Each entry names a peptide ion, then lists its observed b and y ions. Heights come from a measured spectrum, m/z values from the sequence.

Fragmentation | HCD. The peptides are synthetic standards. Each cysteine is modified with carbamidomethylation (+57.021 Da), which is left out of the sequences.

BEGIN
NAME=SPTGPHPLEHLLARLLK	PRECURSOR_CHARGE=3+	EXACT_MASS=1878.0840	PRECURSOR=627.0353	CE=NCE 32
mass/charge	height	Ion
147.11	529	y1
185.09	430	b2
187.14	70	y3²⁺
260.20	170	y2
286.14	140	b3
343.16	100	b4
373.28	60	y3
482.33	400	y8²⁺
527.26	739	b10²⁺
529.38	50	y4
546.85	60	y9²⁺
583.80	300	b11²⁺
600.42	370	y5
640.34	80	b12²⁺
651.92	639	y11²⁺
713.50	999	y6
720.45	260	y12²⁺
753.91	110	b14²⁺
768.97	340	y13²⁺
797.48	969	y14²⁺
810.45	629	b15²⁺
826.59	440	y7
848.01	949	y15²⁺
867.00	200	b16²⁺
896.53	80	y16²⁺
916.45	380	b9
1092.69	70	y9
1302.83	300	y11
END

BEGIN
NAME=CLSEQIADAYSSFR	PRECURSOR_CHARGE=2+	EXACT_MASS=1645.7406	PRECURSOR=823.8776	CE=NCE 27
mass/charge	height	Ion
175.12	60	y1
274.12	440	b2
322.19	40	y2
361.15	220	b3
409.22	70	y3
490.20	110	b4
496.25	200	y4
579.28	10	y10²⁺
618.26	210	b5
659.31	190	y5
730.35	280	y6
731.34	210	b6
802.38	50	b7
845.38	370	y7
916.42	999	y8
917.40	370	b8
988.44	20	b9
1029.50	529	y9
1151.50	20	b10
1157.56	340	y10
1286.60	210	y11
1373.63	669	y12
1486.72	10	y13
END

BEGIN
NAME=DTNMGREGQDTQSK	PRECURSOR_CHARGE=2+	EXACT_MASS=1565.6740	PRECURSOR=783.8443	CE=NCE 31
mass/charge	height	Ion
147.11	210	y1
217.08	100	b2
234.14	569	y2
331.12	190	b3
362.20	170	y3
463.25	579	y4
578.28	80	y5
603.25	100	b11²⁺
675.29	80	b6
675.81	180	y12²⁺
726.33	999	y13²⁺
763.36	70	y7
804.33	50	b7
892.40	100	y8
989.41	230	b9
1104.44	909	b10
1205.49	260	b11
1333.54	430	b12
1420.58	170	b13
END

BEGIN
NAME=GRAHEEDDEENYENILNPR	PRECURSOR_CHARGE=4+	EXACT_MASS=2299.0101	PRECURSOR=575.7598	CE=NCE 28
mass/charge	height	Ion
175.12	90	y1
250.15	20	y4²⁺
272.17	190	y2
340.66	20	b6²⁺
386.21	290	y3
422.23	30	b4
428.24	30	y7²⁺
455.69	110	b8²⁺
499.30	959	y4
509.77	30	y8²⁺
520.21	260	b9²⁺
551.27	20	b5
566.79	190	y9²⁺
584.73	400	b10²⁺
612.38	180	y5
641.75	999	b11²⁺
723.28	360	b12²⁺
726.43	470	y6
787.80	210	b13²⁺
795.34	50	b7
844.82	270	b14²⁺
855.47	110	y7
910.36	20	b8
1168.45	50	b10
1282.49	50	b11
END

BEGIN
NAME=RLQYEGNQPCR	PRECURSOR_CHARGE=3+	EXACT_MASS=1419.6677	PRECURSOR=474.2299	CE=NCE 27
mass/charge	height	Ion
175.12	100	y1
199.63	30	b3²⁺
216.60	130	y3²⁺
270.19	90	b2
280.63	10	y4²⁺
335.15	80	y2
345.68	40	b5²⁺
374.19	10	b6²⁺
398.25	500	b3
431.21	50	b7²⁺
432.20	999	y3
495.24	110	b8²⁺
560.26	120	y4
561.31	320	b4
674.30	60	y5
690.36	280	b5
731.33	180	y6
747.38	200	b6
860.37	20	y7
861.42	180	b7
989.48	50	b8
END

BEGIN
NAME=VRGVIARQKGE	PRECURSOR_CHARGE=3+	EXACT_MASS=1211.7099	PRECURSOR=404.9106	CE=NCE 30
mass/charge	height	Ion
148.06	500	y1
205.08	330	y2
256.18	60	b2
313.20	30	b3
333.18	70	y3
344.69	20	y6²⁺
376.75	270	b7²⁺
401.23	50	y7²⁺
412.27	549	b4
440.78	320	b8²⁺
461.24	50	y4
479.28	110	y9²⁺
504.82	999	b9²⁺
525.35	190	b5
533.34	450	b10²⁺
596.39	50	b6
617.34	50	y5
688.37	140	y6
801.46	40	y7
END

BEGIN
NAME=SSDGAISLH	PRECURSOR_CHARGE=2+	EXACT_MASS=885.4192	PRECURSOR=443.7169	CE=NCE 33
mass/charge	height	Ion
156.08	999	y1
175.07	330	b2
269.16	250	y2
290.10	30	b3
347.12	30	b4
356.19	420	y3
418.16	20	b5
469.28	270	y4
540.31	90	y5
597.34	280	y6
712.36	280	y7
799.39	40	y8
END

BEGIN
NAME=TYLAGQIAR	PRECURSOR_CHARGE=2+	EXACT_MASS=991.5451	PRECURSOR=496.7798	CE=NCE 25
mass/charge	height	Ion
175.12	20	y1
246.16	30	y2
265.12	689	b2
359.24	30	y3
364.72	110	y7²⁺
378.20	210	b3
446.26	30	y8²⁺
449.24	50	b4
487.30	30	y4
544.32	440	y5
615.36	749	y6
728.44	999	y7
891.50	20	y8
END

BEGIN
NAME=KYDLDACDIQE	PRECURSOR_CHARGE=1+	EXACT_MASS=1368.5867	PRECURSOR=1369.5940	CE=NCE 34
mass/charge	height	Ion
276.12	160	y2
292.17	140	b2
407.19	649	b3
520.28	430	b4
635.30	999	b5
706.34	460	b6
866.37	250	b7
963.41	90	y8
981.40	789	b8
1094.48	200	b9
1222.54	90	b10
END

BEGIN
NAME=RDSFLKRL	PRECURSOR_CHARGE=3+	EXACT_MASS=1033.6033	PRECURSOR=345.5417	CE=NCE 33
mass/charge	height	Ion
132.10	30	y1
208.65	20	y3²⁺
265.19	40	y4²⁺
272.14	380	b2
288.20	160	y2
338.73	10	y5²⁺
359.17	739	b3
382.24	50	y6²⁺
416.30	999	y3
506.24	400	b4
529.38	460	y4
676.45	40	y5
END